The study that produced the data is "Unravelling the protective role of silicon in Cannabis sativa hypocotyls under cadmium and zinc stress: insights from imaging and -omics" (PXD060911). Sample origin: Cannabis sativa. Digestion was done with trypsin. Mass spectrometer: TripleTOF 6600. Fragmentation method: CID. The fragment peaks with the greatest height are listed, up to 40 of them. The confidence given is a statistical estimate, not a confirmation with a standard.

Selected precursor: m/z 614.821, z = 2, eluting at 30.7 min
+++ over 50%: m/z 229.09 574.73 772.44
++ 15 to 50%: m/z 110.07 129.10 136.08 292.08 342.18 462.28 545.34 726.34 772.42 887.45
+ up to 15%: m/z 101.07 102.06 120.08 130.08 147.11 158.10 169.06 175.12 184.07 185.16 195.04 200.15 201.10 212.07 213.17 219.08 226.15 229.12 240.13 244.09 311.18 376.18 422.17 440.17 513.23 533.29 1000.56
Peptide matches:
  NNLDPAAAPFAK [90%]
Formula: C55H85N15O17
Explained intensity: 31%
Cleavages seen: 4 of 11
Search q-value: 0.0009
Measured neutral mass: 1227.627 Da
Peak annotations:
immonium F: 120.08
y1: 147.11
a2: 201.10
b2-NH3: 212.07
b2: 229.09
b3: 342.18
b4-NH3: 440.17
y8: 772.44
y9: 887.45
y10: 1000.56